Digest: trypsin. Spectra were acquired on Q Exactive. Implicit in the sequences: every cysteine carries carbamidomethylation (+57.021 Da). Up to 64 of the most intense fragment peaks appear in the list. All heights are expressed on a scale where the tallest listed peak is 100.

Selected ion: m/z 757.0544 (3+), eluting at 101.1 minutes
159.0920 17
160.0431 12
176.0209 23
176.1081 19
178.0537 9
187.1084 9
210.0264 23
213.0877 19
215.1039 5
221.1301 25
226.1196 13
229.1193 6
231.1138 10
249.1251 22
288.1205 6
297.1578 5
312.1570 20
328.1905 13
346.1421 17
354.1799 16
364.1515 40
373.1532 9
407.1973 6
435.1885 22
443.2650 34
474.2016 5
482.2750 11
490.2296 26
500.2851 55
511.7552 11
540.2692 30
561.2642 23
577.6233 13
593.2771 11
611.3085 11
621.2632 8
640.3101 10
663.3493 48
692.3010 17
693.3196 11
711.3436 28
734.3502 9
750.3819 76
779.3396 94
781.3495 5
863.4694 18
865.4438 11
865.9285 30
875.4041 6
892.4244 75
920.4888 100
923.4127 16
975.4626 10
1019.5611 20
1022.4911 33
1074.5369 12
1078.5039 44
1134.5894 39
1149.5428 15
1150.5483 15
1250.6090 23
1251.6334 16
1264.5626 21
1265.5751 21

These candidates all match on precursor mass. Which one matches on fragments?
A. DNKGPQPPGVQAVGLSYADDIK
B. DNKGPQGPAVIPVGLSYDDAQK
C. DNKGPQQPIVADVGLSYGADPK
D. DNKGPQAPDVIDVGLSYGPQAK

Candidate D.

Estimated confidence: confident, 99%
What each peak is:
443.2650  y4
500.2851  y5
663.3493  y6
750.3819  y7
863.4694  y8
920.4888  y9
1019.5611  y10
1134.5894  y11
640.3101  b6
711.3436  b7
923.4127  b9
1022.4911  b10
511.7552  b10²⁺
1250.6090  b12
297.1578  int. PQA
312.1570  int. PDV
328.1905  int. DVI
354.1799  int. GPQA
540.2692  int. PDVID
Likely also present: FTDAWLSMAGNGDK (2+, m/z 756.84): b2 249.1251, b3 364.1515, b4 435.1885, y5 490.2296, y6 561.2642, b6 734.3502, y8 779.3396, y9 892.4244, y10 1078.5039, y11 1149.5428, y12 1264.5626